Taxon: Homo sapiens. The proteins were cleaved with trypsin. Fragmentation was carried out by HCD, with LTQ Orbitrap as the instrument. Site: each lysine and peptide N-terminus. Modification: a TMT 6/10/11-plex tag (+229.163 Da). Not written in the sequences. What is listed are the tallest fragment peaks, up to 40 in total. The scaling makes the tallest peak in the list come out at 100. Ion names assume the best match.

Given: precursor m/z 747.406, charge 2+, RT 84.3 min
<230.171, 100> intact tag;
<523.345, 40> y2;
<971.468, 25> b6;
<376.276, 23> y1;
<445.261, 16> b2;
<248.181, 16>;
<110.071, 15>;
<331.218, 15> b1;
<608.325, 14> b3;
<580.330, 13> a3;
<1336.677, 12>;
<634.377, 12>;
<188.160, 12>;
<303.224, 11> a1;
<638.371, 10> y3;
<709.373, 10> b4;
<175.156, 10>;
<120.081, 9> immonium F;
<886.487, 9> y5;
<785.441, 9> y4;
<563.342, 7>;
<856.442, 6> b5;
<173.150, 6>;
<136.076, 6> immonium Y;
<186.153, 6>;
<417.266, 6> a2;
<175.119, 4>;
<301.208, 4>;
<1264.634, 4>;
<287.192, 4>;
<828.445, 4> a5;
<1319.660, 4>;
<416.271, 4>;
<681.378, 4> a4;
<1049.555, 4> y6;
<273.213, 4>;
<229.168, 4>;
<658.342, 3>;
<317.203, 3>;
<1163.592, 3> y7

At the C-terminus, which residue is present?
K, that is, lysine.

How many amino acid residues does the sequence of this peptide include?
Residues: 8.

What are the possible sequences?
1. TNYTFDFK	confident, 99%

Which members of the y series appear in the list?
y1, y2, y3, y4, y5, y6 and y7.

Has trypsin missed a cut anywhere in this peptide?
Zero.

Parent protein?
CCR4-NOT transcription complex subunit 6-like (CNOT6L, Q96LI5), residues 478 to 485 (not unique: other genes encoding it, 1).